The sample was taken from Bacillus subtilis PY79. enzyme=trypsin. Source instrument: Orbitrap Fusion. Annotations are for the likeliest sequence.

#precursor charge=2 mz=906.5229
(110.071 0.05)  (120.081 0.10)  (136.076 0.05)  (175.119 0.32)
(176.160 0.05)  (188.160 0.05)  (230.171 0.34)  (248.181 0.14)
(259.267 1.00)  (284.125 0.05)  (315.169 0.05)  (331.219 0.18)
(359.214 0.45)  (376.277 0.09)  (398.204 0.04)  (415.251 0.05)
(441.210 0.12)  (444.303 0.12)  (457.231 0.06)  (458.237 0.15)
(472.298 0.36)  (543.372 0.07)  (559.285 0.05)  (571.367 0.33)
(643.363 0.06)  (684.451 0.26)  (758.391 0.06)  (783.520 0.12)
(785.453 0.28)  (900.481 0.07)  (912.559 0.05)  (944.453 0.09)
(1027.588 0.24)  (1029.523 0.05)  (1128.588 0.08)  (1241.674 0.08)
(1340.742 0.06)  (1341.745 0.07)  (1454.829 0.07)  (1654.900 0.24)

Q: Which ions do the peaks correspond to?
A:
y(1)	175.119
whole tag	230.171
int. PAD	284.125
a(1)	331.219
b(1)	359.214
y(4)-NH3	441.210
a(2)	444.303
int. LVED	457.231
y(4)	458.237
b(2)	472.298
a(3)	543.372
y(5)	559.285
b(3)	571.367
b(4)	684.451
b(5)	783.520
y(7)	785.453
y(8)	900.481
b(6)	912.559
b(7)	1027.588
y(9)	1029.523
y(10)	1128.588
y(11)	1241.674
y(12)	1340.742
y(12) isotope	1341.745

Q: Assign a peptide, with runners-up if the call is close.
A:
  (+229.16)-EIVLVEDILTPADR (firm, 99%)

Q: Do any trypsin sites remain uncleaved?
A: Missed sites: 0.

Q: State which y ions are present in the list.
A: y1, y4, y5, y7, y8, y9, y10, y11 and y12.

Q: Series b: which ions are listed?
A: b1, b2, b3, b4, b5, b6 and b7.

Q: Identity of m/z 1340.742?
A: Peak at m/z 1340.742, assigned y(12): the last 12 residues (VLVEDILTPADR), charge 1+.